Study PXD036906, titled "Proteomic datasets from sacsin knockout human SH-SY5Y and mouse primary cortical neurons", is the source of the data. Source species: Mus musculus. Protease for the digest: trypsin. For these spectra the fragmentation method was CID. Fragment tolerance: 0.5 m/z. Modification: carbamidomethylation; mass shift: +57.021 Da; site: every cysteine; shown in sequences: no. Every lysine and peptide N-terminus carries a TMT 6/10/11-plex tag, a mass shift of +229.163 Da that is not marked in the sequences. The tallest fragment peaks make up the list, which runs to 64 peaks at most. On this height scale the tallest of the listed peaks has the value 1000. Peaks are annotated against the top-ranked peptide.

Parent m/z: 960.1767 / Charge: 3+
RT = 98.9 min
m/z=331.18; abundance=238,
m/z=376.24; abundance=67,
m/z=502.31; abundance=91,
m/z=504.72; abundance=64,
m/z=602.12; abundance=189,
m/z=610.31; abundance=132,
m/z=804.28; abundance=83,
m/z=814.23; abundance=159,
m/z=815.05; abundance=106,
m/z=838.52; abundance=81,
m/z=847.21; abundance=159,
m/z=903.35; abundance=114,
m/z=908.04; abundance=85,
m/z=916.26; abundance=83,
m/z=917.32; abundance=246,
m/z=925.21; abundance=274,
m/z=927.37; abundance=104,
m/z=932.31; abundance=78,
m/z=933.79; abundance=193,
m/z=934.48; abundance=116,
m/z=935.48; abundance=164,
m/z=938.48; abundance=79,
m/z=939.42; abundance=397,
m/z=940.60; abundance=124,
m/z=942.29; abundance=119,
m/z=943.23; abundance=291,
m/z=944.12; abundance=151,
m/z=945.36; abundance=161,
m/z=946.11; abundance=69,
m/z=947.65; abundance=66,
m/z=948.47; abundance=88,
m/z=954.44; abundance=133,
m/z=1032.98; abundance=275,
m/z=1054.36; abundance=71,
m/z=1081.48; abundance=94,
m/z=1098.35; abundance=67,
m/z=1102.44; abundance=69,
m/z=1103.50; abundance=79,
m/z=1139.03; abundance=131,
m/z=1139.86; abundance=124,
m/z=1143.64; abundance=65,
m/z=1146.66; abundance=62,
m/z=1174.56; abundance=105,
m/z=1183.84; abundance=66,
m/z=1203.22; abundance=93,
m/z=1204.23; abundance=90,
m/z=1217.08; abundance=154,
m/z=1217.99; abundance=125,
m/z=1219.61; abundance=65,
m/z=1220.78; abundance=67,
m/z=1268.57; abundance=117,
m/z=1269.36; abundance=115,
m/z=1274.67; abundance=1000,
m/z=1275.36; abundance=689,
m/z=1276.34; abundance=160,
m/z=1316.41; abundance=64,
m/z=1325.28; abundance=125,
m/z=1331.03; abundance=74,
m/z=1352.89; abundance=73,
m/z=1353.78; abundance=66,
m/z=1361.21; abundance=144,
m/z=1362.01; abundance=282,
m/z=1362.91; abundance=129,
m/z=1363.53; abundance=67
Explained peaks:
331.18: y3 +GVR
916.26: y6 +KLD
502.31: y7²⁺ +S
1219.61: y9 +SE
610.31: y9²⁺
838.52: y13²⁺
903.35: y14²⁺ +E
1032.98: y16²⁺ +ME
1139.03: y18²⁺ +PD
1174.56: y19²⁺ +A
1268.57: y21²⁺ +TS
814.23: b6
945.36: b7 +M
1316.41: b10 +EEI
938.48: b15²⁺
1217.08: b18²⁺ +SKL
1274.67: b19²⁺ +D
1352.89: b21²⁺ +GV
927.37: b7-H2O
917.32: a7
815.05: b6 isotope
Top candidate: ITSAPDMEEILTESESKLDGVR 99%
PTMs: only the fixed ones
Elemental formula: C117[13C]8H210N28[15N]2O44S
Theoretical neutral mass: 2877.5047 Da
Intensity explained: 38%
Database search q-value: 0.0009
Protein match: Translin-associated protein X (Tsnax, Q9QZE7)
Stretches of unproven order: T2-S3, P5-D6, L11-E13, S14-E15, K17-L18, G20-V21